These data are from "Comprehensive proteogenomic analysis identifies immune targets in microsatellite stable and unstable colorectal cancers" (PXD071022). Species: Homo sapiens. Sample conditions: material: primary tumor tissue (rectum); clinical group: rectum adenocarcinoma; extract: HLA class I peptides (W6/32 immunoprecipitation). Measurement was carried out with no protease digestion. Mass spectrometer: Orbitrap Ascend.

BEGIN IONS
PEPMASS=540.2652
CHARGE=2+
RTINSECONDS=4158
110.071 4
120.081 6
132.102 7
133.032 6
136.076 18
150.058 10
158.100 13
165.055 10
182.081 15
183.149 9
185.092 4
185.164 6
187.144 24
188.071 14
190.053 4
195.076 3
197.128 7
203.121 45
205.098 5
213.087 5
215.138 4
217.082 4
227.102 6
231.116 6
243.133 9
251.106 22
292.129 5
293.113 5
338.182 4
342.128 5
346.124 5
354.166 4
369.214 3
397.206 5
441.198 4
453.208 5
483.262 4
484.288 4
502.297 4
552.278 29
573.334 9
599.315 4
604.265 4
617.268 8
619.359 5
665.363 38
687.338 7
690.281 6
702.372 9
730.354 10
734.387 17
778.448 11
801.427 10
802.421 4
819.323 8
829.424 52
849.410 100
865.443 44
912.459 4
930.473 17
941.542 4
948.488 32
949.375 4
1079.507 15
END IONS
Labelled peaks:
* 150.06 = y1 +M
* 251.11 = y2 +T
* 619.36 = y5 +RLV
* 734.39 = y6 +D
* 849.41 = y7 +D
* 948.49 = y8 +V
* 231.12 = b2 +MV
* 617.27 = b5 +DDR
* 730.35 = b6 +L
* 829.42 = b7 +V
* 930.47 = b8 +T
* 912.46 = b8-H2O
* 203.12 = a2
* 801.43 = a7
* 484.29 = DRLV internal
Call: MVDDRLVTM (firm, 99%)
PTMs: none
Molecular formula: C44H78N12O15S2
Protein's organism: Homo sapiens
Measured neutral mass: 1078.516 Da